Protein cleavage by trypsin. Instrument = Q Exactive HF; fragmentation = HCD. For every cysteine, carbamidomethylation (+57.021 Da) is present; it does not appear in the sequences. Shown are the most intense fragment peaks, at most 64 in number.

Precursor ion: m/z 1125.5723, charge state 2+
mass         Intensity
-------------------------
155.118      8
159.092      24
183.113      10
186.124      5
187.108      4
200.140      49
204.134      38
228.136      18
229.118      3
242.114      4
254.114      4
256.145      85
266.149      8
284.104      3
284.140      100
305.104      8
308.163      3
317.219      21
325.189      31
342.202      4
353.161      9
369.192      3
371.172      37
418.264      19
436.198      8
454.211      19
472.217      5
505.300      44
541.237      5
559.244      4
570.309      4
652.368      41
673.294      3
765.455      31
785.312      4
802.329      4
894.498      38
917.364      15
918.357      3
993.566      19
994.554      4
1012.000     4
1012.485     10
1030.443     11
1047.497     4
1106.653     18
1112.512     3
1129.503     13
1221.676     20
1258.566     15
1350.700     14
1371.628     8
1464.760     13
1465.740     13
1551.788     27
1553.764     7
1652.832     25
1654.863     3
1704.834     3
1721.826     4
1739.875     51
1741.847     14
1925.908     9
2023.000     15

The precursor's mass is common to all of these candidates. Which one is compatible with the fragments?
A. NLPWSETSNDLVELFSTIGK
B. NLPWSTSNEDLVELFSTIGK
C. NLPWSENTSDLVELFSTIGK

The answer is B. Ion types: b and y; matched: 16 for A, 19 for B and 16 for C.

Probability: 99%
Matched peaks: {"159.09": "W immonium", "186.12": "y2-H2O+", "187.11": "y2-NH3+", "200.14": "a2+", "204.13": "y2+", "228.14": "b2+", "229.12": "int(DL)", "256.15": "int(PW-CO)", "284.14": "int(PW)", "308.16": "b3-NH3+", "317.22": "y3+", "325.19": "b3+", "342.20": "int(LVE)", "353.16": "int(PWS-H2O)", "371.17": "int(PWS)", "418.26": "y4+", "472.22": "int(PWST)", "505.30": "y5+", "652.37": "y6+", "673.29": "int(PWSTSN)", "765.46": "y7+", "894.50": "y8+", "993.57": "y9+", "1012.00": "y18++", "1106.65": "y10+", "1221.68": "y11+", "1350.70": "y12+", "1464.76": "y13+", "1551.79": "y14+", "1652.83": "y15+", "1739.88": "y16+", "2023.00": "y18+"}